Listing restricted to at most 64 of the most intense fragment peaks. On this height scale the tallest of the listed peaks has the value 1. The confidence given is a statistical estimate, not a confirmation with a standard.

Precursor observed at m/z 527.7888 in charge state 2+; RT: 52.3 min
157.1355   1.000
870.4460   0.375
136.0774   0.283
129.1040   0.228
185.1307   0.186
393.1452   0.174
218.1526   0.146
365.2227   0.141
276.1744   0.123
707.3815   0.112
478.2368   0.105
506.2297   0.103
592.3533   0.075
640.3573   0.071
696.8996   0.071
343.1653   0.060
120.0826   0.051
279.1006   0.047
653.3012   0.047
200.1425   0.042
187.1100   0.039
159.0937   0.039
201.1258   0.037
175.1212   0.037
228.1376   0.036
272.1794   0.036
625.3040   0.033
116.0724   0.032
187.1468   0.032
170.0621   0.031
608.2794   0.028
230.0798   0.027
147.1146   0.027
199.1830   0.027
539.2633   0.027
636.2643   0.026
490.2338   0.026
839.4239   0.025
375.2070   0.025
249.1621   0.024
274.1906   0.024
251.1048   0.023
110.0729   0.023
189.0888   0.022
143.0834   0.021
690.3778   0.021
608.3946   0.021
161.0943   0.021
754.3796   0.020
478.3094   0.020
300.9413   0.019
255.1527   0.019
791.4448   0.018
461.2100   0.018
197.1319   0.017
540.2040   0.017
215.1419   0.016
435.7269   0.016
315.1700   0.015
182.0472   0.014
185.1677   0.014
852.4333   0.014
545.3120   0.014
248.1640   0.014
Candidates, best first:
#1 AIYDNIFKA, probability 99%
Modified residues: none; Elemental formula: C50H75N11O14; Monoisotopic mass: 1053.5495 Da; Precursor error: +12.8 ppm; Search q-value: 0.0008; Observed mass: 1053.563 Da
Annotation:
120.08 imm. F
136.08 imm. Y
157.14 a2
185.13 b2
200.14 y2-H2O
201.13 y2-NH3
218.15 y2
228.14 internal-NI
230.08 internal-DN
251.10 internal-YD-CO
276.17 internal-FK
279.10 internal-YD
343.17 internal-DNI
365.22 y3
375.21 internal-NIF
393.15 internal-YDN
435.73 y7++
478.31 y4
490.23 internal-DNIF
506.23 internal-IYDN
592.35 y5
707.38 y6
852.43 y7-H2O
870.45 y7

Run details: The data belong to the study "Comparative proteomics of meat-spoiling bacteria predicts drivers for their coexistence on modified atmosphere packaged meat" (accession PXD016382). Recorded for this sample: material: bacterial cells; medium: meat simulation medium; time: exponential growth phase. Protein digestion was performed with trypsin. Fragmentation was carried out by HCD, with Q Exactive HF-X as the instrument.